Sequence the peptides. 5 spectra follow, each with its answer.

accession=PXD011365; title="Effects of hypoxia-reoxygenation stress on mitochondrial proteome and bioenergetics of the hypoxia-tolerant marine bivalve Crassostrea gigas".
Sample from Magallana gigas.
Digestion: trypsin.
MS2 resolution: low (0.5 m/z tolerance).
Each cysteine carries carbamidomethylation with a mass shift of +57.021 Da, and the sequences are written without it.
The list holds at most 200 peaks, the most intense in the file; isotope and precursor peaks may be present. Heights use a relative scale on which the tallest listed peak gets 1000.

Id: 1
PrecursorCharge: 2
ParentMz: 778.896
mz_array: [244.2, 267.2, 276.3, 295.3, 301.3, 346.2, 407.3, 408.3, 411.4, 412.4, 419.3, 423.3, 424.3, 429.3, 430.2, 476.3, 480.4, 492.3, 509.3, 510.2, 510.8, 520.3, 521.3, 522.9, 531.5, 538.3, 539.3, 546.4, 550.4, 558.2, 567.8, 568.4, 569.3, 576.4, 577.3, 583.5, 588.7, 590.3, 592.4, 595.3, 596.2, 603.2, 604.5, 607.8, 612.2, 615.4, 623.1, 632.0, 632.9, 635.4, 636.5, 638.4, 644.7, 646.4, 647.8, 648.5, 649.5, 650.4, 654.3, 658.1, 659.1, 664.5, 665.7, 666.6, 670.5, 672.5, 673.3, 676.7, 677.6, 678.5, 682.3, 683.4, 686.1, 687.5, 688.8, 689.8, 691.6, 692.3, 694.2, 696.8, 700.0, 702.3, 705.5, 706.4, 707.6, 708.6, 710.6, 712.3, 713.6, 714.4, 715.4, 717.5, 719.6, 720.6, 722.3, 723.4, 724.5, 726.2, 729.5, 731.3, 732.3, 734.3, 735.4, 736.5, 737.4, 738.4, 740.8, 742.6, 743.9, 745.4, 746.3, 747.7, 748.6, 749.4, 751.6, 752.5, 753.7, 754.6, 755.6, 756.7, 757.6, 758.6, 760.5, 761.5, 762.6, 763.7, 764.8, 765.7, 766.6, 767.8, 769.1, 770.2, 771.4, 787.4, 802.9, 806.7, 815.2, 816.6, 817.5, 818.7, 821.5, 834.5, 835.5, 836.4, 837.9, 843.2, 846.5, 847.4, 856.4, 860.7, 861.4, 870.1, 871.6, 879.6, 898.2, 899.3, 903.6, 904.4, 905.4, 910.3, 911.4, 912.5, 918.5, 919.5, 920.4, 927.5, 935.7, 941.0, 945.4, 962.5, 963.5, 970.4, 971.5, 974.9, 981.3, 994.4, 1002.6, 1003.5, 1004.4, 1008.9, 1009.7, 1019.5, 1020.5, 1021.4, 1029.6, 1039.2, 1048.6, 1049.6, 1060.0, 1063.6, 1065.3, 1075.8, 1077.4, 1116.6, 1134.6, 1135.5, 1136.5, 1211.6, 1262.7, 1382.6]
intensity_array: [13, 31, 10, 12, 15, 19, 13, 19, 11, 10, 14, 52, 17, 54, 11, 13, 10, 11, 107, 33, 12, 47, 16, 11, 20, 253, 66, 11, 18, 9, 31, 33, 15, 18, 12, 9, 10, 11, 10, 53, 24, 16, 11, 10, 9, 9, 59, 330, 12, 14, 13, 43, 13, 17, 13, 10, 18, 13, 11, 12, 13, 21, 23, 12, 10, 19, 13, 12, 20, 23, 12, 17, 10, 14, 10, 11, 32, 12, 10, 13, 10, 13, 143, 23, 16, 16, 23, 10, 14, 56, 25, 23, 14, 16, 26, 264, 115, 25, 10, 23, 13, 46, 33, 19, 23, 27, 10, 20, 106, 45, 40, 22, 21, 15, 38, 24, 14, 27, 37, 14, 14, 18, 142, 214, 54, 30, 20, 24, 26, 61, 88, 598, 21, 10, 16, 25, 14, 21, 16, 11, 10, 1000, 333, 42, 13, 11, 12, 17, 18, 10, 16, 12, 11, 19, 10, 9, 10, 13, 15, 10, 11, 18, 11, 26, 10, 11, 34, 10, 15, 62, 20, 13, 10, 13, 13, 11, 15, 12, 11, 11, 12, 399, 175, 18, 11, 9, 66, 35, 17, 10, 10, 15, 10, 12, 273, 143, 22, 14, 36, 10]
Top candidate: FFKDGKPVEYGGGR
Conf.: 99%
Close rivals: n/a
Peaks accounted for:
y5	509.3
y6	638.4
y7	737.4
y8	834.5
y9	962.5
y10	1019.5
y11	1134.6
y11++	567.8
y12	1262.7
y12++	632.0
b3	423.3
b4	538.3
b5	595.3
b6	723.4
b8	919.5
b9	1048.6
b4-H2O	520.3
a2	267.2
b6-H2O or y13++	705.5
precursor-H2O++	770.2
b3 iso1	424.3
y5 iso1	510.2
b4-H2O iso1	521.3
b4 iso1	539.3
b5 iso1	596.2
b6 iso1	724.5
y8 iso1	835.5
b8 iso1	920.4
y9 iso1	963.5
y10 iso1	1020.5
b9 iso1	1049.6
y11 iso1	1135.5

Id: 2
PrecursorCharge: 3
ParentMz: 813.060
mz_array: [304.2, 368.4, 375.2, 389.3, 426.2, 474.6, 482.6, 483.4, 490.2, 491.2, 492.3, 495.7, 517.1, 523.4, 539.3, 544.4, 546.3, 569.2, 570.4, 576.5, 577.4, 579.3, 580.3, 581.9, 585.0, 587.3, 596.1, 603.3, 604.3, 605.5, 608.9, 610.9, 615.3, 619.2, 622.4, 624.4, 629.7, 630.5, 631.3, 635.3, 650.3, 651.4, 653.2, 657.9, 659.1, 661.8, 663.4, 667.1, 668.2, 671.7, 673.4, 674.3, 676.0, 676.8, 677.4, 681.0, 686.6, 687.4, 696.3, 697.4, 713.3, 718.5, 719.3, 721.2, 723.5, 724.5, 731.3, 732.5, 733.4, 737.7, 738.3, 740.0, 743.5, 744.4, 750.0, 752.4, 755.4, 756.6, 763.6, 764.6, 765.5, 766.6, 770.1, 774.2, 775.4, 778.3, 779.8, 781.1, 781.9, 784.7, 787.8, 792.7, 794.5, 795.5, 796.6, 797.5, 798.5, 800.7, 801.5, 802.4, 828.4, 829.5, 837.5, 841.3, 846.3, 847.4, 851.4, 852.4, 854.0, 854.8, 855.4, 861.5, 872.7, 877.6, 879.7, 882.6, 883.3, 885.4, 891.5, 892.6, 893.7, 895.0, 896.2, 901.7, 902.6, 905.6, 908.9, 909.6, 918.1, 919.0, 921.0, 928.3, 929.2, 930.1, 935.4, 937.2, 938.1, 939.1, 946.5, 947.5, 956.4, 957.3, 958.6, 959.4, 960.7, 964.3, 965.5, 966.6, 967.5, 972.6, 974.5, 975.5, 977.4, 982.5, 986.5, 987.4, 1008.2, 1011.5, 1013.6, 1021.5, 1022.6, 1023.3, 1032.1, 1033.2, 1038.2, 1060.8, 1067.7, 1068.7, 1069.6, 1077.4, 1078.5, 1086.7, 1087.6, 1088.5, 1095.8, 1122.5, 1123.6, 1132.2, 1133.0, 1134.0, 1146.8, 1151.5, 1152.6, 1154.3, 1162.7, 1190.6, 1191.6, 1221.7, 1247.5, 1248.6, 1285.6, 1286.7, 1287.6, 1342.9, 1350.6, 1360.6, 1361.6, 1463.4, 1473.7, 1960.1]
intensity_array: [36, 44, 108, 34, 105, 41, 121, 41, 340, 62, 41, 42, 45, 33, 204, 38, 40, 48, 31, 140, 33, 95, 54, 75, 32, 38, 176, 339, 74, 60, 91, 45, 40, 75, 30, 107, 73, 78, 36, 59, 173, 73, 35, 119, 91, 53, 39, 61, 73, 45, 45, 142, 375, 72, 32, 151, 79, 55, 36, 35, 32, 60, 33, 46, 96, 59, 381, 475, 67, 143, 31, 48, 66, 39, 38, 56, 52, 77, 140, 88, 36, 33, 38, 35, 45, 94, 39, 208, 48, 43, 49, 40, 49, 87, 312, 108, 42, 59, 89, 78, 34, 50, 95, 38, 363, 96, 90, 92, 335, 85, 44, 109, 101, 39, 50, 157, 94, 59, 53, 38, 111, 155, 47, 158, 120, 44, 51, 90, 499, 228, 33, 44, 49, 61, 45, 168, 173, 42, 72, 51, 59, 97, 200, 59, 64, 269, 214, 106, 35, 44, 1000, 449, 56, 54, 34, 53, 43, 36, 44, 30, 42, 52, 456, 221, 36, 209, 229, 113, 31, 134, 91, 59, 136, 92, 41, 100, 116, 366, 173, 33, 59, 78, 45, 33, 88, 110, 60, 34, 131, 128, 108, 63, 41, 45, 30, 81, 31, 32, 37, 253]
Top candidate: GHMENPNAIILCIQDGALDAER
Conf.: 99%
Close rivals: n/a
Peaks accounted for:
y2	304.2
y3	375.2
y4	490.2
y5	603.3
y6	674.3
y7	731.3
y8	846.3
y10	1087.6
y11	1247.5
y11++	624.4
y12	1360.6
y12++	681.0
y13	1473.7
y13++	737.7
y20++	1122.5
b5	569.2
b8	851.4
b8++	426.2
b9	964.3
b9++	482.6
b10	1077.4
b10++	539.3
b11++	596.1
b12	1350.6
b12++	676.0
b13++	732.5
b14++	796.6
b15++	854.0
b16++	882.6
b17++	918.1
b19++	1032.1
b20++	1067.7
b21++	1132.2
y9-NH3	957.3
b13-H2O++	723.5
y9 or b18++	974.5
b11 or y21++	1190.6
y4 iso1	491.2
y5 iso1	604.3
y8 iso1	847.4
b10 iso1	1078.5
y10 iso1	1088.5
y11 iso1	1248.6
y12 iso1	1361.6

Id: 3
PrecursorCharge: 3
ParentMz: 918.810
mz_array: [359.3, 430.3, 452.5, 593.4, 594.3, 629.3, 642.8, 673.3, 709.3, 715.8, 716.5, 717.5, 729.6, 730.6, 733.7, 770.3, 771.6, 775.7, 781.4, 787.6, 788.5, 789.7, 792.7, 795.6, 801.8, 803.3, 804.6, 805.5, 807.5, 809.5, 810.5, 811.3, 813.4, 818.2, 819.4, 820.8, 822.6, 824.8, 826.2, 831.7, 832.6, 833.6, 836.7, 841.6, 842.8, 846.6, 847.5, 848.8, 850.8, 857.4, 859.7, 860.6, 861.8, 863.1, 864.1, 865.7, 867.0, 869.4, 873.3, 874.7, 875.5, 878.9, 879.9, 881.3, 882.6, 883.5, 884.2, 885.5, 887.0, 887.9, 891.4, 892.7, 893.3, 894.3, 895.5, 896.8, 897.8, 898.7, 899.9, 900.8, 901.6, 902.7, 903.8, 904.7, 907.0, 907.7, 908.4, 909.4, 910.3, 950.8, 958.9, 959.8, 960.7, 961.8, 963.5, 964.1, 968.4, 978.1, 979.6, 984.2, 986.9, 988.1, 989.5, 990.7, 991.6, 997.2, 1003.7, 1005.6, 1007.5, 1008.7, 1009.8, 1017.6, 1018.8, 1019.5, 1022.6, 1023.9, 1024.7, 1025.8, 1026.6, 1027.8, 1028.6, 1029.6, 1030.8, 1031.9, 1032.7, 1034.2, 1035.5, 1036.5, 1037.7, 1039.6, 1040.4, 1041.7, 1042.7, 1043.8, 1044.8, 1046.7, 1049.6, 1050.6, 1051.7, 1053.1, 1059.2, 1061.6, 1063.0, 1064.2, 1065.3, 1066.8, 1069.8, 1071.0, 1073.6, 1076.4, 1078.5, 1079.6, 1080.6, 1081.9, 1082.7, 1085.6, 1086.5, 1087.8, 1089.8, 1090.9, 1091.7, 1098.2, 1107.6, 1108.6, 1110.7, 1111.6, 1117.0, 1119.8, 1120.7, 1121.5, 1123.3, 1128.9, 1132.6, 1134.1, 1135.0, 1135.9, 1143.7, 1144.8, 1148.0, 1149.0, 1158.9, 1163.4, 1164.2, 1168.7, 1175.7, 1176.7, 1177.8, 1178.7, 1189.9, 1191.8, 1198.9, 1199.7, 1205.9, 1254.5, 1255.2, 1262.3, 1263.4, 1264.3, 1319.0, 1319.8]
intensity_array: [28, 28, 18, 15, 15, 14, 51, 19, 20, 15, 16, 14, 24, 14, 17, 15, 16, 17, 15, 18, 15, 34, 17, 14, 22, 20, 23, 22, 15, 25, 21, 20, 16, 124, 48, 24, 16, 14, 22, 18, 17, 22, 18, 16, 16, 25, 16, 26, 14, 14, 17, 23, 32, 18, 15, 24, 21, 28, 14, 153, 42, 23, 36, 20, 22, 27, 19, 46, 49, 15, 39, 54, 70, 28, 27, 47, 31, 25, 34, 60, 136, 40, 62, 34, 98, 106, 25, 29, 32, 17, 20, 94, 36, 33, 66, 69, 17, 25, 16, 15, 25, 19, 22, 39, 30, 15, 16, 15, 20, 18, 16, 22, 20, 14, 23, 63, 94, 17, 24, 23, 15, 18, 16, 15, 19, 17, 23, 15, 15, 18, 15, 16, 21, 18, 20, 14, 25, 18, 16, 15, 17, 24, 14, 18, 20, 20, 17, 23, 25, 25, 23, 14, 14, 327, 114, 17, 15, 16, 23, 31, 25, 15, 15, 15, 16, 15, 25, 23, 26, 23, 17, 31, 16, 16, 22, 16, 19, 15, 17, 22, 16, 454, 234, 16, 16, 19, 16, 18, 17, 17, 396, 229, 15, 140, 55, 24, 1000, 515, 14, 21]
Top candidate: TQEAYDEAVIGLFDALDKVESILSK
Conf.: 99%
Close rivals: n/a
Peaks accounted for:
y15++	818.2
y16++	874.7
y18++	959.8
y20++	1081.9
y21++	1163.4
y22++	1198.9
y23++	1263.4
b3	359.3
b4	430.3
b8	908.4
y23-H2O++ or y23-NH3++	1254.5

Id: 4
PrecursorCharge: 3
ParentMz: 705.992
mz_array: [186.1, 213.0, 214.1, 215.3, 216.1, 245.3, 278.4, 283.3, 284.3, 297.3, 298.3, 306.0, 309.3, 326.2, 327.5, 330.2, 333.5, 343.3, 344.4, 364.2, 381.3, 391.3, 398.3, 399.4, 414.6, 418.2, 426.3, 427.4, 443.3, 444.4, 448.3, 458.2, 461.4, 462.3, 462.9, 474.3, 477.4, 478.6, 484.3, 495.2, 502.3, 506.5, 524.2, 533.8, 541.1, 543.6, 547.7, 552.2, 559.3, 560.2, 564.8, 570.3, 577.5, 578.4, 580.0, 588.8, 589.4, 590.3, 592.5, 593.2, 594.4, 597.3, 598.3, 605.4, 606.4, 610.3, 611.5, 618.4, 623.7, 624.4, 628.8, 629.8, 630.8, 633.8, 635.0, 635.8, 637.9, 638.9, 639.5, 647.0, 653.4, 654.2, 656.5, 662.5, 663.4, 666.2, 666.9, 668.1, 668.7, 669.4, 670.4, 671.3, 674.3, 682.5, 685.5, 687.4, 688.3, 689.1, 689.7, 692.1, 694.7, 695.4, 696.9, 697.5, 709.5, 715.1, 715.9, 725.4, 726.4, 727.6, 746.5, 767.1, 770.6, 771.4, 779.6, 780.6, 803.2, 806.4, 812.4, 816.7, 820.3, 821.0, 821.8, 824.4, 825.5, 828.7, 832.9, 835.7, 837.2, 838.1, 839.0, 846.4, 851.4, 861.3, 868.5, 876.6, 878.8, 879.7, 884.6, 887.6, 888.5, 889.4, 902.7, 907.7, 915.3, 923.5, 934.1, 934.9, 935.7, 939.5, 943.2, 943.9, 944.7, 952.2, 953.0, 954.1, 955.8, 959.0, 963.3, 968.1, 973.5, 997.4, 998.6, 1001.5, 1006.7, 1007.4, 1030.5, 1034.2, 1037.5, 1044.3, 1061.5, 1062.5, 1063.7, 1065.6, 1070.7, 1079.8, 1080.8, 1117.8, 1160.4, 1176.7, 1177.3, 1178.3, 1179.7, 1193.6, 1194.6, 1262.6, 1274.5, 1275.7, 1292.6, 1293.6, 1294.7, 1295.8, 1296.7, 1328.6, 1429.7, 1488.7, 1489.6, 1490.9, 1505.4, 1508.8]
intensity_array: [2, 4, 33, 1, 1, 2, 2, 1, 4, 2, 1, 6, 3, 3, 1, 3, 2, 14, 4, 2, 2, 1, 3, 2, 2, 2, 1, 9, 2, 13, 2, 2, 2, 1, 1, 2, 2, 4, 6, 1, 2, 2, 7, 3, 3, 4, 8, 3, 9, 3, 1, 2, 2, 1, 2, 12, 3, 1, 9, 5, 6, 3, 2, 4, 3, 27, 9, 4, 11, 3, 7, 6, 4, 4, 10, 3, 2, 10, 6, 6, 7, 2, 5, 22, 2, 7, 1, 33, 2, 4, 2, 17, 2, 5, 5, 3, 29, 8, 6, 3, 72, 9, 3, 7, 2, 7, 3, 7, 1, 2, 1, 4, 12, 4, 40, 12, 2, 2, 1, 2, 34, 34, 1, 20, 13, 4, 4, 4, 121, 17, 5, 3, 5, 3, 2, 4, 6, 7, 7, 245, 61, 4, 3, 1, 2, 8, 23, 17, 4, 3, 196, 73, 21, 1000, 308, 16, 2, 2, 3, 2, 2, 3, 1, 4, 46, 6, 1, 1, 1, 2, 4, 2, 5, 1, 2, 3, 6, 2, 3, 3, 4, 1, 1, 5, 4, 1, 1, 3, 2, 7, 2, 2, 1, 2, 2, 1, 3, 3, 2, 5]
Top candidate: NVETDEPFNFVVDPDNHK
Conf.: 90%
Close rivals: n/a
Peaks accounted for:
y5	610.3
y13++	779.6
y14++	837.2
y15++	887.6
y16++	952.2
y17+++	668.1
b2	214.1
b6	688.3
y16-H2O++	943.2
b6 iso1	689.1

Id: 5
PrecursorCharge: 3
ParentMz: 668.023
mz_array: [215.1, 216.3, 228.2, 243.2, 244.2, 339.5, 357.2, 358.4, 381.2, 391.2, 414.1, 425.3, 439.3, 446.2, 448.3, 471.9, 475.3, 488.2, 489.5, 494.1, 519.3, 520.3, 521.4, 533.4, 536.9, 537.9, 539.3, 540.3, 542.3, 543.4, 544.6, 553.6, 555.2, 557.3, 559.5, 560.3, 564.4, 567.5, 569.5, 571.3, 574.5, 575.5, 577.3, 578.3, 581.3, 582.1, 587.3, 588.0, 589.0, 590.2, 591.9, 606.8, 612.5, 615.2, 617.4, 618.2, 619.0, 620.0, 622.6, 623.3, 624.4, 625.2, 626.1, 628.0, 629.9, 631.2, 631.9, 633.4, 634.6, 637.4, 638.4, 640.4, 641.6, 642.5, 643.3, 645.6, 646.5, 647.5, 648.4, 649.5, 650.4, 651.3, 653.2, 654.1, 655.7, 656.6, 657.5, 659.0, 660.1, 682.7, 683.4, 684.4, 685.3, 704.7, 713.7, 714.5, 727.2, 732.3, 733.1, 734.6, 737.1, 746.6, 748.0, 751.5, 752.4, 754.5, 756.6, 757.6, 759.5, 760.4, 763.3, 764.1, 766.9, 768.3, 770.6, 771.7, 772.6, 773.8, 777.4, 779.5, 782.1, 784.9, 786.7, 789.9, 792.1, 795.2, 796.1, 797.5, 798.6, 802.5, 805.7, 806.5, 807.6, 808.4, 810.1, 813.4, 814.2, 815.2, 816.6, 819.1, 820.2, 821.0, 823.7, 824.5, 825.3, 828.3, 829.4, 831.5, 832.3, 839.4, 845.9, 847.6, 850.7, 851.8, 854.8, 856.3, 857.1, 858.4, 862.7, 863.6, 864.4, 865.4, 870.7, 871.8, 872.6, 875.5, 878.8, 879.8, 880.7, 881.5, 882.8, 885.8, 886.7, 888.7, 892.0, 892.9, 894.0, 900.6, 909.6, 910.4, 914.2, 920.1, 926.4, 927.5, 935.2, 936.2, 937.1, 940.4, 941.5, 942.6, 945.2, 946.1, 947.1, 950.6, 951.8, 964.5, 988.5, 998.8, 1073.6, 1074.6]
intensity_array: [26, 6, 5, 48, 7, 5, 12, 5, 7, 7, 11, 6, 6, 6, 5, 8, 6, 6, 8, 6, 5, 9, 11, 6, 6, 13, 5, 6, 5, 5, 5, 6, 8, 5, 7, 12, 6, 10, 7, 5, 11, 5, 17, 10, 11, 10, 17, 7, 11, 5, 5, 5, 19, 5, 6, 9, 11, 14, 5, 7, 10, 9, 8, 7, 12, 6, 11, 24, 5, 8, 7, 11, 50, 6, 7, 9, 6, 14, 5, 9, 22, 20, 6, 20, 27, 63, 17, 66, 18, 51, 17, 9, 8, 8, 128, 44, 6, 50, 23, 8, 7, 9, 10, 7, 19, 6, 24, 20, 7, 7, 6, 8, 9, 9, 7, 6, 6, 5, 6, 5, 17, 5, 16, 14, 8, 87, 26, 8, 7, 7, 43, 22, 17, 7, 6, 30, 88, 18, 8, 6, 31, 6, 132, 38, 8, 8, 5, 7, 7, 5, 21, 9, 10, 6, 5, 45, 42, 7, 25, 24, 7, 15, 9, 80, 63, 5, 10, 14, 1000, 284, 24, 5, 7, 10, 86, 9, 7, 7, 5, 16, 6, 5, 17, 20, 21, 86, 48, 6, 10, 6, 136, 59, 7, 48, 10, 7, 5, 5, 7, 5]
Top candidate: IENGYTTPLLDKYIFSK
Conf.: 90%
Close rivals: n/a
Peaks accounted for:
y12++	713.7
y13++	795.2
y14++	823.7
y15++	880.7
y16++	945.2
b2	243.2
y16-H2O++	936.2
a2	215.1
y15-H2O++ or y15-NH3++	871.8